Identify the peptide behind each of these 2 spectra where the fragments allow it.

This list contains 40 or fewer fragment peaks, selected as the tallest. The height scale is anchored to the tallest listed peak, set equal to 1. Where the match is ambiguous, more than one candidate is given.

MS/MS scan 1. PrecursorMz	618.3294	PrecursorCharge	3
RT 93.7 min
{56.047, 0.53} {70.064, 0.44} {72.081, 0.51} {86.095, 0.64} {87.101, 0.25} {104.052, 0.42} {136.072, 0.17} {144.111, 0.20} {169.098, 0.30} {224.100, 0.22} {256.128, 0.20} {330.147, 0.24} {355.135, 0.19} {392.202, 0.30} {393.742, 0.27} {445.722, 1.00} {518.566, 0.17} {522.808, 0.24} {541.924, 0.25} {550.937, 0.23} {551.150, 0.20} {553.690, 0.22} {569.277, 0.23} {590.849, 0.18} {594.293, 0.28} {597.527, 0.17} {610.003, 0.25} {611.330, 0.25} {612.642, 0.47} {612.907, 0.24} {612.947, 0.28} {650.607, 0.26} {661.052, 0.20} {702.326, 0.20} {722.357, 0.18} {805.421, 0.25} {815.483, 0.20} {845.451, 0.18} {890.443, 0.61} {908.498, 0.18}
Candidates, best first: not identified
Neutral mass: 1851.966 Da

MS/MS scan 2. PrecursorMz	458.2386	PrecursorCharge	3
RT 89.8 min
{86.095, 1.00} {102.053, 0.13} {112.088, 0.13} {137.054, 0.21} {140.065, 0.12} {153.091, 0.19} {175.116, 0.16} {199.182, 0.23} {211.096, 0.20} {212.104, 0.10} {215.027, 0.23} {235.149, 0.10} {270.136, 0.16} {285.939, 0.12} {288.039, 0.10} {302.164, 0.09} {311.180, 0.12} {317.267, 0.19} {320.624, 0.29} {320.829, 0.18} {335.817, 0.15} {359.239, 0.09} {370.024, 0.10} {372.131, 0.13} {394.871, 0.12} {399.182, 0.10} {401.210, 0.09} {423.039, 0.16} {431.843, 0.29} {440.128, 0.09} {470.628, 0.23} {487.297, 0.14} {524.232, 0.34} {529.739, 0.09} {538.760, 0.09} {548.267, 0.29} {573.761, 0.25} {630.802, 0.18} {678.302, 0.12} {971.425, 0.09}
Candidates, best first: not identified
Neutral mass: 1371.694 Da

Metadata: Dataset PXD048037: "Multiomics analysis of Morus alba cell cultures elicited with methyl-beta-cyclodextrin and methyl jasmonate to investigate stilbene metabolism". Taxonomy: Morus alba. Experimental condition: material: suspension culture cells; extract: total protein, phenol extraction, tryptic digest. Proteins were digested with trypsin. Acquisition details: instrument 6550 iFunnel Q-TOF LC/MS, fragmentation CID.